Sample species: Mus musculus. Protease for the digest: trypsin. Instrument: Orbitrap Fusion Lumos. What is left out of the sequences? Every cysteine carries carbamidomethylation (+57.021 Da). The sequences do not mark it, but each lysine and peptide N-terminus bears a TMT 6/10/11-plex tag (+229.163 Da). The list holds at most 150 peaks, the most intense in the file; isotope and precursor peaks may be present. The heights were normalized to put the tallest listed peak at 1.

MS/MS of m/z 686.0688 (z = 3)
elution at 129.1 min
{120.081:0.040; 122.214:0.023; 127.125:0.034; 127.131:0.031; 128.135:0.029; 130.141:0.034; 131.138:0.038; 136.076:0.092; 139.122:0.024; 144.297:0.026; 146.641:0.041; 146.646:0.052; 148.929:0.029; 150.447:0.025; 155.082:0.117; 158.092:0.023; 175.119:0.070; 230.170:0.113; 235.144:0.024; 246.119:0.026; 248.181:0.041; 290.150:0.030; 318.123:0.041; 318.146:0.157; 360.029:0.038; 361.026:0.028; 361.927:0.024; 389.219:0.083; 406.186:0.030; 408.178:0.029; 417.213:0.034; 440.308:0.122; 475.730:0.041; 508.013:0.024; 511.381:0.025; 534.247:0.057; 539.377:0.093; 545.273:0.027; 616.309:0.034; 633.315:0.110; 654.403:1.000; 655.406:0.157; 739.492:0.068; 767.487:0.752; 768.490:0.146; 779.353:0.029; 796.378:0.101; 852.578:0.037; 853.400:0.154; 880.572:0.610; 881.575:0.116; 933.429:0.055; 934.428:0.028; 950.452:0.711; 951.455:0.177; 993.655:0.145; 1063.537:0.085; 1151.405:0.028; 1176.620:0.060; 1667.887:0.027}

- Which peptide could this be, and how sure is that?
  1. PLVDILILPGYVQACR [99%]

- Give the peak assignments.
  127.125	tag reporter
127.131	tag reporter
128.135	tag reporter
130.141	tag reporter
131.138	tag reporter
136.076	imm. Y
155.082	PG internal
158.092	y1-NH3
175.119	y1
230.170	tag ion
318.123	y2-NH3
318.146	PGY internal
406.186	y3
417.213	PGYV internal
440.308	b2
475.730	y8^2
511.381	a3
534.247	y4
539.377	b3
545.273	PGYVQ internal
616.309	PGYVQA internal
633.315	y5
654.403	b4
655.406	b4 13C
739.492	a5
767.487	b5
768.490	b5 13C
779.353	y6-NH3
796.378	y6
852.578	a6
853.400	y7
880.572	b6
881.575	b6 13C
933.429	y8-NH3
934.428	y8-NH3 13C
950.452	y8
951.455	y8 13C
993.655	b7
1063.537	y9
1176.620	y10

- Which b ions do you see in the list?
  b2, b3, b4, b5, b6 and b7.

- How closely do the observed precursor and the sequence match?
  m/z (calc) = 686.0657; error = +4.5 ppm.